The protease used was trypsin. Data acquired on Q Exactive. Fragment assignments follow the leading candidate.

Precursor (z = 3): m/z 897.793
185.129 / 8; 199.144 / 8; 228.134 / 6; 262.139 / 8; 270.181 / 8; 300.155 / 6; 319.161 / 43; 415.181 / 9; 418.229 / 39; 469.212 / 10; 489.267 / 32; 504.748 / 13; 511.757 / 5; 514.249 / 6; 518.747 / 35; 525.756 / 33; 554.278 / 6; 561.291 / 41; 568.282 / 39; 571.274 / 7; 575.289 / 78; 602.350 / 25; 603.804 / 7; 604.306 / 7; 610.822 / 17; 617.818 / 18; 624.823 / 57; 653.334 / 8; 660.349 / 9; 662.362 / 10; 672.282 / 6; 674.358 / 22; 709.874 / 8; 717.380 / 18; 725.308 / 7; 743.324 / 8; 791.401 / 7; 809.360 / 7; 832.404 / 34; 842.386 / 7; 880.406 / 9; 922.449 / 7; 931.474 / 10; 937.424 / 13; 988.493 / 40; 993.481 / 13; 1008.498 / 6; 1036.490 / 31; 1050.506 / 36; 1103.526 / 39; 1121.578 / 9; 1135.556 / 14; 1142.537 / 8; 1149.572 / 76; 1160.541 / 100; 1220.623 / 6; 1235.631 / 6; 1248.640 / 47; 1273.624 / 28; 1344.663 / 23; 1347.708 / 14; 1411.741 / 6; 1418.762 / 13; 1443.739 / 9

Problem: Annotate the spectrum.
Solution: 262.139 = y2, 319.161 = y3, 418.229 = y4, 489.267 = y5, 602.350 = y6, 717.380 = y7, 832.404 = y8, 931.474 = y9, 988.493 = y10, 1103.526 = y11, 1160.541 = y12, 1273.624 = y13, 1344.663 = y14, 1443.739 = y15, 662.362 = b7, 791.401 = b8, 922.449 = b9, 993.481 = b10, 1050.506 = b11, 525.756 = b11²⁺, 1149.572 = b12, 575.289 = b12²⁺, 1248.640 = b13, 624.823 = b13²⁺, 1347.708 = b14, 674.358 = b14²⁺, 709.874 = b15²⁺, 1142.537 = y12-H2O, 270.181 = a3, 1121.578 = a12, 185.129 = AL internal, 199.144 = VV internal, 228.134 = GLG internal, 300.155 = DLA internal, 415.181 = DDLA internal

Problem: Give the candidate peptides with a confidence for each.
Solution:
#1 LPSGLGHEMAGVVVALGDGVDDLAVGDK - secure

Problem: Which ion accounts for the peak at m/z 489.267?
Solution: The ion at m/z 489.267 is y5, corresponding to the last 5 residues (AVGDK), charge 1+.

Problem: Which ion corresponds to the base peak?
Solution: Identity of m/z 1160.541: y12 - the last 12 residues (GDGVDDLAVGDK), charge 1+.